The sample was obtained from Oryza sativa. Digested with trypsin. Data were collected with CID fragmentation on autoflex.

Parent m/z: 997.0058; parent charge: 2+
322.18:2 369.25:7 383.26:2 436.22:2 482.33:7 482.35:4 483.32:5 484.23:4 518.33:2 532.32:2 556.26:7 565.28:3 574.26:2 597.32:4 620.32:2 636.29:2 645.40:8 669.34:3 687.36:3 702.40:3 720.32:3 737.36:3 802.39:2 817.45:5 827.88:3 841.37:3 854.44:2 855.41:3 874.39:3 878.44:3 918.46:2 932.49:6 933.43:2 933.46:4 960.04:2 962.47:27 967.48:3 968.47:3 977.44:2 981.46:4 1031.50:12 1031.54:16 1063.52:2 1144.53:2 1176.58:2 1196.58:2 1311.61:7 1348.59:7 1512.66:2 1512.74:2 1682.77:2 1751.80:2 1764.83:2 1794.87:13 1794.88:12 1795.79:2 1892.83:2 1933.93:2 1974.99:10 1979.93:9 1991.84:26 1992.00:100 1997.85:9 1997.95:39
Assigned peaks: {"y8": 962.47, "b10": 1031.54, "y16": 1794.87, "b6": 645.40, "y12": 1348.59, "b4": 369.25, "b5": 482.33, "b8": 817.45, "y6": 737.36, "y10": 1176.58, "y2": 322.18, "y3": 436.22}
Candidate: VVIGLYGDDVPQTAENFR [99%]
Calculated mass: 1991.9953 Da
Mass error: +0.9 ppm
Matched intensity: 22%
Protein match: Peptidyl-prolyl cis-trans isomerase (Os05g0103200, Q75M32)
Organism: Oryza sativa